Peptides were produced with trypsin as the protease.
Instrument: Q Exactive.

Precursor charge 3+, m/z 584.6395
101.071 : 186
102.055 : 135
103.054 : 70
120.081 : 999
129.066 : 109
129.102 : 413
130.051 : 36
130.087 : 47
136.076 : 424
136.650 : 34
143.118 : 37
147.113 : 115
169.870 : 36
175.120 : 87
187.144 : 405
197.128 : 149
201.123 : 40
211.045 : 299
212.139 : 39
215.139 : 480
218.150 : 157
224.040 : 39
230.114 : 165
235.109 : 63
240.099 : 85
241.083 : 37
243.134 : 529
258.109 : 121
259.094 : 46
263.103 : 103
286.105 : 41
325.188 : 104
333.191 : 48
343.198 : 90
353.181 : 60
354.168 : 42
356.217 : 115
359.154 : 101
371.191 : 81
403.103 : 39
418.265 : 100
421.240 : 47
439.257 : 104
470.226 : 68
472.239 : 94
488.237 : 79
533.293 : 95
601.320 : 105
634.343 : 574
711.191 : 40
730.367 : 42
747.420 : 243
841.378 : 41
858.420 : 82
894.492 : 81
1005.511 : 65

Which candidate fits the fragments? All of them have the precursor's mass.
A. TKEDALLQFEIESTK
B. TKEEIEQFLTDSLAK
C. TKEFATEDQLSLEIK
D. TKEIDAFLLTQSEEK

Option B: TKEEIEQFLTDSLAK. Ion types: b and y; matched: 1 for A, 11 for B, 1 for C and 1 for D.

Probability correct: 0.99
Annotation: 147.113 = y1, 218.150 = y2, 418.265 = y4, 533.293 = y5, 634.343 = y6, 747.420 = y7, 894.492 = y8, 488.237 = b4, 601.320 = b5, 730.367 = b6, 858.420 = b7, 129.102 = y1-H2O, 130.087 = y1-NH3, 201.123 = y2-NH3, 212.139 = b2-H2O, 470.226 = b4-H2O, 353.181 = int(IEQ-H2O), 371.191 = int(IEQ), 101.071 = imm Q, 102.055 = imm E, 120.081 = imm F